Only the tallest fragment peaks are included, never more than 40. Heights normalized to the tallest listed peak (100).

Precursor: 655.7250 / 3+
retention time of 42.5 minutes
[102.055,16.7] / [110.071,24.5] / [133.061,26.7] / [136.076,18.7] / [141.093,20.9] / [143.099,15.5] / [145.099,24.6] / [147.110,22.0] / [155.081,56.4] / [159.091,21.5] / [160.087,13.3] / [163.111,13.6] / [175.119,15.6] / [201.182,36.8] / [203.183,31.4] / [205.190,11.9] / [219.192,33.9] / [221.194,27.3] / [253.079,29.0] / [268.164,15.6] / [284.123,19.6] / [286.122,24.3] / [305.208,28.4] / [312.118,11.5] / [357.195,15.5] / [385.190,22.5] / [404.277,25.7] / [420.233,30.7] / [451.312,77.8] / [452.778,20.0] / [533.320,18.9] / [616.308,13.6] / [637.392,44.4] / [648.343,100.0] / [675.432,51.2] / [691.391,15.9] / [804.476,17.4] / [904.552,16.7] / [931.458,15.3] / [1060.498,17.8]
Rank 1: (+304.21)-VETGILK(+304.21)PGMVVN - 0.99
Formula: C74[13C]14H153N21[15N]2O24S; Theoretical neutral mass: 1964.1590 Da; Precursor error: -3.0 ppm; Explained intensity: 18%; Bonds covered: 6 of 12; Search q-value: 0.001; Protein match: Elongation factor 1-alpha (EF1A, E3T0W9); Protein's organism: Penaeus vannamei; Observed mass: 1964.153 Da; Specificity: one end was not made by the enzyme; Order taken from the database: T3-G4, L6-K7, P8-V12
Marked peaks:
[102.055,16.7] imm. E / [110.071,24.5] ? / [133.061,26.7] y1 / [136.076,18.7] ? / [141.093,20.9] ? / [143.099,15.5] ? / [145.099,24.6] ? / [147.110,22.0] ? / [155.081,56.4] ? / [159.091,21.5] ? / [160.087,13.3] ? / [163.111,13.6] ? / [175.119,15.6] ? / [201.182,36.8] ? / [203.183,31.4] ? / [205.190,11.9] ? / [219.192,33.9] ? / [221.194,27.3] ? / [253.079,29.0] ? / [268.164,15.6] ? / [284.123,19.6] ? / [286.122,24.3] ? / [305.208,28.4] ? / [312.118,11.5] ? / [357.195,15.5] ? / [385.190,22.5] ? / [404.277,25.7] b1 / [420.233,30.7] ? / [451.312,77.8] ? / [452.778,20.0] ? / [533.320,18.9] b2 / [616.308,13.6] y6 / [637.392,44.4] ? / [648.343,100.0] ? / [675.432,51.2] b7(2+) / [691.391,15.9] b4 / [804.476,17.4] b5 / [904.552,16.7] ? / [931.458,15.3] ? / [1060.498,17.8] ?

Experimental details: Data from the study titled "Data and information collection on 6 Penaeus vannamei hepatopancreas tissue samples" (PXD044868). Sample source (organism): Penaeus vannamei. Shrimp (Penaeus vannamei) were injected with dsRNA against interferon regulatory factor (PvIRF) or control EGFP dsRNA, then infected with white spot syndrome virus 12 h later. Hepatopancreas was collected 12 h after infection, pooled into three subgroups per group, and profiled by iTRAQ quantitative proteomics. Sample details: material: hepatopancreas; treatment: white spot syndrome virus infection; time: 12 h post infection. Enzymatic digestion was performed using trypsin. The experiment used Q Exactive HF as its mass spectrometer.